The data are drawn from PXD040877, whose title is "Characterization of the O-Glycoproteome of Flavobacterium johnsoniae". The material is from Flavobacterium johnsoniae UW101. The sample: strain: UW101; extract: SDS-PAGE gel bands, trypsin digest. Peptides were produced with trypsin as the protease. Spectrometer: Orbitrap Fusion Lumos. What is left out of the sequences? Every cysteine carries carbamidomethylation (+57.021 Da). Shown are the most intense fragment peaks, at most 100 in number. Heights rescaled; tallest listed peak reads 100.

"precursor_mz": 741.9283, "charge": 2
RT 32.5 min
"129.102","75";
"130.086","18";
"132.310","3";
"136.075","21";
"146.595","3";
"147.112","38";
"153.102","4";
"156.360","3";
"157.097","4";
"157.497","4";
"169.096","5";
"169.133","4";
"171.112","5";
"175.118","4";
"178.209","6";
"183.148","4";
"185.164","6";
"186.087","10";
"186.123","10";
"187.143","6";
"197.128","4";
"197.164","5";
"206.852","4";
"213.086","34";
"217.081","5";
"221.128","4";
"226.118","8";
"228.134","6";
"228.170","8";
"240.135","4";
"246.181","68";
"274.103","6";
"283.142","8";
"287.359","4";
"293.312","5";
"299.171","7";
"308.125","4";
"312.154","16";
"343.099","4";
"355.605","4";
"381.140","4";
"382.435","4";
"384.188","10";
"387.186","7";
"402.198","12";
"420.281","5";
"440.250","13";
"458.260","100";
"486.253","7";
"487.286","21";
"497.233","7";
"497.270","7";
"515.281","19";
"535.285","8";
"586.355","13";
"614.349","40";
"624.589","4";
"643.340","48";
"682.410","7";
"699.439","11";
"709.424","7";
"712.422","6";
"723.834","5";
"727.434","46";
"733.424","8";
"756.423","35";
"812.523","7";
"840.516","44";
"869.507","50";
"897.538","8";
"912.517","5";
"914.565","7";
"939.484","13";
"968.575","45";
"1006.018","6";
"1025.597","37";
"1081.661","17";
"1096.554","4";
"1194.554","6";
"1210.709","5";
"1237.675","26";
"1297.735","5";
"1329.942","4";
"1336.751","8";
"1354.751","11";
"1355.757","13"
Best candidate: KGSEIVLIGQPDVK 0.99
Formula: C66H115N17O21
Calculated mass: 1481.8453 Da
Backbone bonds with an ion: 12 of 13
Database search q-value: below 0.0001
Protein: Cytochrome bd ubiquinol oxidase, subunit I (Fjoh_4879, A5FA90)
Identified fragments: y1-H2O at 129.102, y1-NH3 at 130.086, y1 at 147.112, b2-NH3 at 169.096, internal IG at 171.112, internal GQ at 186.087, b2 at 186.123, internal PD at 213.086, internal SE at 217.081, internal QP at 226.118, y2-H2O at 228.170, y2 at 246.181, internal GSE at 274.103, internal GQP at 283.142, internal IGQ at 299.171, internal PDV at 312.154, b4-H2O at 384.188, internal GSEI at 387.186, b4 at 402.198, y4-H2O at 440.250, y4 at 458.260, a5 at 487.286, b5-H2O at 497.270, b5 at 515.281, a6 at 586.355, b6 at 614.349, y6 at 643.340, a7 at 699.439, b7-H2O at 709.424, b7 at 727.434, y7 at 756.423, a8 at 812.523, b8 at 840.516, y8 at 869.507, b9 at 897.538, y9 at 968.575, b10 at 1025.597, y10 at 1081.661, y11 at 1210.709, b12 at 1237.675, y12 at 1297.735, b13 at 1336.751, y13 at 1354.751, y13 isotope at 1355.757